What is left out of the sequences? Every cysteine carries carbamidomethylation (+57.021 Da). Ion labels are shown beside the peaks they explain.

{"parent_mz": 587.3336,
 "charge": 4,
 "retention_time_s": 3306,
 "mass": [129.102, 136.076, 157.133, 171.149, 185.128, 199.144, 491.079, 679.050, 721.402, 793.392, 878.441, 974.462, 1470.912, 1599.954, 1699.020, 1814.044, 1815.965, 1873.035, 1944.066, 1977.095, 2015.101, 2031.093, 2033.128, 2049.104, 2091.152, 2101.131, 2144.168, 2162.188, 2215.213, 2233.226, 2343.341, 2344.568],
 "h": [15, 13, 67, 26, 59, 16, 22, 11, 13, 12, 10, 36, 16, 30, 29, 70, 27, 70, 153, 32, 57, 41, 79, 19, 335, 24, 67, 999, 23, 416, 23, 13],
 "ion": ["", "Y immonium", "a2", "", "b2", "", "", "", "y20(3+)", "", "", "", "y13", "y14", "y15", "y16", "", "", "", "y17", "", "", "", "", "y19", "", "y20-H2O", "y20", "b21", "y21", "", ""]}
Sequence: LAAGGYDVEKNNSRIKLGLKSL
How sure: 90%
Mass error: -0.6 ppm
Matched intensity: 77%
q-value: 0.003
From protein: Histone H1.5 (H1-5, P16401)
Residues: 69-90
Organism: Homo sapiens
Precursor neutral mass: 2345.305 Da
Order taken from the database: K10-S21

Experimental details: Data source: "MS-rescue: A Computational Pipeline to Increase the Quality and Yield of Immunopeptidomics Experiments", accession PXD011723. Sample species: Homo sapiens. Sample details: strain: Jurkat; material: cells; health: T-cell acute lymphoblastic leukemia; treatment: lysis with sodium deoxycholate; dose: 0.25% (w/v); extract: HLA class I immunoprecipitation (W6/32); fraction: pooled odd fractions. The peptides were measured without protease digestion. Spectrometer: Orbitrap Fusion Lumos.